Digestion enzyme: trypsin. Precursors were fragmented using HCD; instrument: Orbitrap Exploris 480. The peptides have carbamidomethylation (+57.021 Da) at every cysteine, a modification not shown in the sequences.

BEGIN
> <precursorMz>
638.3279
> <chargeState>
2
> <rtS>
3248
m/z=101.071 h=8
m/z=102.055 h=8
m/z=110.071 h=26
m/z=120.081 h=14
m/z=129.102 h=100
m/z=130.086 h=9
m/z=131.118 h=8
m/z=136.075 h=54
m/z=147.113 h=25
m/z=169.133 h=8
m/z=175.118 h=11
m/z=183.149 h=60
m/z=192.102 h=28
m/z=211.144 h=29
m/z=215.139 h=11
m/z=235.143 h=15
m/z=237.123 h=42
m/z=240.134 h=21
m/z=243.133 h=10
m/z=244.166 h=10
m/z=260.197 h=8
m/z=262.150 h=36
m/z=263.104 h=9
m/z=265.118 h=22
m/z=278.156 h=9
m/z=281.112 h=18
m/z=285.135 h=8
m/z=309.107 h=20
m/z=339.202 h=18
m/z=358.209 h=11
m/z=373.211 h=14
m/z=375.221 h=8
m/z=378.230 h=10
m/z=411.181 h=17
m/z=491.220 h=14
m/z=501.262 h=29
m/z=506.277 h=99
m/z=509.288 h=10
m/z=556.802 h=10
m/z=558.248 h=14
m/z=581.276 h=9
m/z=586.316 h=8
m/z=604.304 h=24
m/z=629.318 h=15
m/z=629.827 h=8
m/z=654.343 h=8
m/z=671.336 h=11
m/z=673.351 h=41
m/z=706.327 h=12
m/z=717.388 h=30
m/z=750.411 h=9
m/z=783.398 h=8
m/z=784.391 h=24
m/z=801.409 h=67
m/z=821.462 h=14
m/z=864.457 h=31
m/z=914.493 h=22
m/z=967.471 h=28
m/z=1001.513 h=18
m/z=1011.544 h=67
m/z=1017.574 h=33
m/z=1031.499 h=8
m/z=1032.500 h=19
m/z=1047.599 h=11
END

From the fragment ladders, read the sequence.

Precursor at m/z 638.3279 and 2+, hence neutral mass 1274.641 Da.

Start at 19.018 (water plus a proton) and follow the y series from the C-terminus:
y1 147.113: +128.095 = K
y2 244.166: +97.053 = P
y3 358.209: +114.043 = N
y5 586.316: +228.107 = a gap consistent with D + L/I, or E + V, or M + P
y6 673.351: +87.035 = S
y7 801.409: +128.058 = Q
y8 914.493: +113.084 = L/I
y9 1011.544: +97.051 = P
Taking the last y ion from MH+ leaves 264.10 = a gap consistent with T + Y

b ladder, read from the N-terminal end, beginning with a proton (1.007):
b2 265.118: +264.111 = a gap consistent with T + Y
b? 1032.500: +767.382 = a gap (residues unknown)
Gap from the last b ion to MH+ - H2O: 225.14 = a gap consistent with K + P

So far the sequence reads (264.111 Da)PLQS(228.107 Da)NPK, with masses in place of the unread parts. I and L are not distinguished.

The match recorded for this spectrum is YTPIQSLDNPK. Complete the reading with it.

- YT: calculated 264.111, observed 264.111
- LD: calculated 228.111, observed 228.107
Whole peptide: calculated 1274.651 Da, measured 1274.641.

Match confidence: 90%
Assignments: y1-H2O 129.102; y9 2+ 506.277; y7 801.409; y9 1011.544; imm. Y 136.075; a2 237.123; y6 673.351; y1 147.113; y7-NH3 784.391; y8 914.493; b2 265.118; b9 1032.500; int PIQ 339.202; y3 358.209; y10 2+ 556.802; y2 244.166; y1-NH3 130.086; y7-H2O 783.398; y5 586.316; imm. Q 101.071; int PIQSLD 654.343